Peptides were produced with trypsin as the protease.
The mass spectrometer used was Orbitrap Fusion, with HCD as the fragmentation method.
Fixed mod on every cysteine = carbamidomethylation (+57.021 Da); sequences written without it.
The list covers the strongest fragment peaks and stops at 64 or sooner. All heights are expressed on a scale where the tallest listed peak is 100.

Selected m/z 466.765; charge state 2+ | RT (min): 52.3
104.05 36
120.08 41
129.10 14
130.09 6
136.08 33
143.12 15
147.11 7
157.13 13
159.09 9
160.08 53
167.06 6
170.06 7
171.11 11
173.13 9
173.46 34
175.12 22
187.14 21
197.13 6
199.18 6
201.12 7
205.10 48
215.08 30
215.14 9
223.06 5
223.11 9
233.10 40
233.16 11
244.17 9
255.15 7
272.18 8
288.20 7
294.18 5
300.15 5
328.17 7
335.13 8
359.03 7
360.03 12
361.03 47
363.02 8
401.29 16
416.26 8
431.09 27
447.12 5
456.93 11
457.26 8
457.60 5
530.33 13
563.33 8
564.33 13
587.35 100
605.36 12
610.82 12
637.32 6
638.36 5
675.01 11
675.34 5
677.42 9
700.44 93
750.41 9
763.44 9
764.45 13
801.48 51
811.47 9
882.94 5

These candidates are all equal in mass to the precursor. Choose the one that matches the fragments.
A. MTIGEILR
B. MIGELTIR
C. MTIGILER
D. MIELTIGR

A
How many b and y ions does each candidate match? 9 for A, 3 for B, 7 for C and 2 for D.

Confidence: confident
Ions assigned:
175.12	y1
288.20	y2
401.29	y3
530.33	y4
587.35	y5
294.18	y5²⁺
700.44	y6
801.48	y7
233.10	b2
215.08	b2-H2O
328.17	b3-H2O
205.10	a2
143.12	IG-CO internal
171.11	IG internal
187.14	TI-CO internal
197.13	TI-H2O internal
215.14	TI internal
300.15	IGE internal
104.05	immonium M